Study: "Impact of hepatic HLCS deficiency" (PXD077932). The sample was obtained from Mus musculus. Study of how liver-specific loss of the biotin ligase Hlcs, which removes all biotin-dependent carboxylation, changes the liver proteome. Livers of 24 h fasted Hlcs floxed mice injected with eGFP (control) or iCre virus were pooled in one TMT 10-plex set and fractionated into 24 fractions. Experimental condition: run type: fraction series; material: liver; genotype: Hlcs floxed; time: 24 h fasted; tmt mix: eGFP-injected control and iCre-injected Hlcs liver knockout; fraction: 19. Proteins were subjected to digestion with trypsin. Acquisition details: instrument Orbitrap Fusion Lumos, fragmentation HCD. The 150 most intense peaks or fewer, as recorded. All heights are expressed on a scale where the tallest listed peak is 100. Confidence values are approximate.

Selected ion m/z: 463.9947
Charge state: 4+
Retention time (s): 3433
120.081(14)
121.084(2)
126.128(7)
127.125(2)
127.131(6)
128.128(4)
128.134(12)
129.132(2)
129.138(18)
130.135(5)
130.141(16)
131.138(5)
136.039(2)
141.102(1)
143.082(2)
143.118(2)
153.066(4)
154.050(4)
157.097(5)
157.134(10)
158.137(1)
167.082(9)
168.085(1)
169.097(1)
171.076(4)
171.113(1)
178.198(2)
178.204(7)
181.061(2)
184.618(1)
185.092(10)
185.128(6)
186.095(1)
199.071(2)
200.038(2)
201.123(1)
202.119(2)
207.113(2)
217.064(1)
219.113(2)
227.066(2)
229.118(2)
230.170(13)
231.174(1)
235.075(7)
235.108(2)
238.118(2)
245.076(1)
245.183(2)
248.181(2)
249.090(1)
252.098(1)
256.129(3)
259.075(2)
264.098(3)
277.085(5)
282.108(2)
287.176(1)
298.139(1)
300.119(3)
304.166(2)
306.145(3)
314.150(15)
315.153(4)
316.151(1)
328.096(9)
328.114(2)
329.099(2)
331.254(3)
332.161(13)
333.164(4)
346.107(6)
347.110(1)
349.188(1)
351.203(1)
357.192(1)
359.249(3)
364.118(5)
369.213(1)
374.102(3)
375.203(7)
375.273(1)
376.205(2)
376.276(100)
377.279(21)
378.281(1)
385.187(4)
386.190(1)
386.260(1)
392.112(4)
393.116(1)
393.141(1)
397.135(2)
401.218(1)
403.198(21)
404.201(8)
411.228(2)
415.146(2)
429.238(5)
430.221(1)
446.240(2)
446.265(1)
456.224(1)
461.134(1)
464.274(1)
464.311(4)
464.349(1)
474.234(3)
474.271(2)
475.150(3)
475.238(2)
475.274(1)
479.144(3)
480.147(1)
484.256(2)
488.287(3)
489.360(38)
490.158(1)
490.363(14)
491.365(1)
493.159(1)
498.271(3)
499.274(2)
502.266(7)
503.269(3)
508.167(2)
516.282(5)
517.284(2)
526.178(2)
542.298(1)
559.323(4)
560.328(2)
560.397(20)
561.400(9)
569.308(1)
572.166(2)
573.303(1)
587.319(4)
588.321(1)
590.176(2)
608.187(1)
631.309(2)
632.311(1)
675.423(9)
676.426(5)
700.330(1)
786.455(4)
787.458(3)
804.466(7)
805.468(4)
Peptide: IAPSFAVESM[Oxidation]EDALK[TMT6plex] (firm, 99%)
Molecular formula: C79[13C]4H134N17[15N]O27S
Precursor mass error: +0.3 ppm
Matched intensity: 81%
Bond coverage: 9 of 14
Protein match: Carbamoyl-phosphate synthase [ammonia], mitochondrial (Cps1, Q8C196)
Location: 561-575
Neutral mass: 1851.950 Da
Annotated peaks: 376.276 y1 | 489.360 y2 | 377.279 y1 isotope | 403.198 int(APSF) | 560.397 y3 | 129.138 reporter | 130.141 reporter | 314.150 int(PSF-H2O) | 490.363 y2 isotope | 120.081 F immonium | 230.170 whole tag | 332.161 int(PSF) | 128.134 reporter | 185.092 int(PS) | 157.134 a2 | 675.423 y4 | 167.082 int(PS-H2O) | 561.400 y3 isotope | 404.201 int(APSF) isotope | 126.128 reporter | 235.075 int(SM[Oxidation]) | 804.466 y5 | 502.266 int(PSFAV) | 127.131 reporter | 185.128 b2 | 346.107 int(ESM[Oxidation]-H2O) | 157.097 int(PS-CO) | 277.085 int(M[Oxidation]E) | 131.138 reporter | 364.118 int(ESM[Oxidation]) | 516.282 b5 | 130.135 reporter | 676.426 y4 isotope | 392.112 int(M[Oxidation]ED) | 587.319 b6 | 805.468 y5 isotope | 786.455 y5-H2O | 315.153 int(PSF-H2O) isotope | 559.323 a6 | 333.164 int(PSF) isotope | 128.128 reporter | 479.144 int(SM[Oxidation]ED) | 498.271 b5-H2O | 306.145 int(SFA) | 488.287 a5 | 256.129 int(APS) | 359.249 y1-NH3 | 787.458 y5-H2O isotope | 374.102 int(M[Oxidation]ED-H2O) | 503.269 int(PSFAV) isotope | 143.118 int(AV-CO) | 259.075 int(M[Oxidation]E-H2O) | 245.183 y2(2+) | 517.284 b5 isotope | 219.113 int(FA) | 560.328 a6 isotope | 238.118 int(APS-H2O) | 631.309 int(PSFAVE) | 127.125 reporter | 235.108 int(SF) | 129.132 reporter | 229.118 int(VE) | 207.113 int(SF-CO) | 121.084 F immonium isotope | 227.066 int(ED-H2O) | 499.274 b5-H2O isotope | 632.311 int(PSFAVE) isotope | 569.308 b6-H2O | 588.321 b6 isotope | 171.113 int(AV) | 201.123 int(VE-CO) | 369.213 b4 | 298.139 int(VES-H2O) | 351.203 b4-H2O | 347.110 int(ESM[Oxidation]-H2O) isotope | 158.137 a2 isotope | 491.365 y2 2nd isotope | 245.076 int(ED) | 231.174 whole tag isotope | 168.085 int(PS-H2O) isotope | 480.147 int(SM[Oxidation]ED) isotope | 217.064 int(SM[Oxidation]-H2O) | 169.097 int(AP) | 378.281 y1 2nd isotope | 249.090 int(M[Oxidation]E-CO) | 393.116 int(M[Oxidation]ED) isotope | 493.159 int(ESM[Oxidation]E) | 316.151 int(VES) | 141.102 int(AP-CO) | 186.095 int(PS) isotope